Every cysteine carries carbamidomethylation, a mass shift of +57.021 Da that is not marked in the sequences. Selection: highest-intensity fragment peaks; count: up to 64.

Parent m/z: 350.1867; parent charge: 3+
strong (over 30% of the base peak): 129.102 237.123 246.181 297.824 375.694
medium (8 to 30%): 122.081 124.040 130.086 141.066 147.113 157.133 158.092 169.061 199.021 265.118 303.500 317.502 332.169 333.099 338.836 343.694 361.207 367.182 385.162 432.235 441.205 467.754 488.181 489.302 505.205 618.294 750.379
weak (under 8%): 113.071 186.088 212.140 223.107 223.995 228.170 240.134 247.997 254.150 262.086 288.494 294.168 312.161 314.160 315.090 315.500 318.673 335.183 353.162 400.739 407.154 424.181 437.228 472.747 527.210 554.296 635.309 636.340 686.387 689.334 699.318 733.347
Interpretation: NAINM(ox)KDVK
Confidence in the match: confident
Elemental formula: C43H77N13O15S
Share of listed intensity explained: 55%
Bonds covered: 8 of 8
Protein's organism: Homo sapiens
Peaks accounted for:
129.10,y1-H2O
130.09,y1-NH3
147.11,y1
158.09,a2
169.06,b2-NH3
186.09,b2
228.17,y2-H2O
246.18,y2
262.09,int. NM(ox)
288.49,y7 3+
318.67,y5 2+
343.69,y6-CH4SO 2+
361.21,y3
367.18,y6-NH3 2+
375.69,y6 2+
432.24,y7 2+
467.75,y8 2+
489.30,y4
505.21,int. NM(ox)KD
636.34,y5
686.39,y6-CH4SO
733.35,y6-NH3
750.38,y6

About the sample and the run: organism=Homo sapiens. Proteins were proteolysed with trypsin. Ion dissociation was performed by HCD.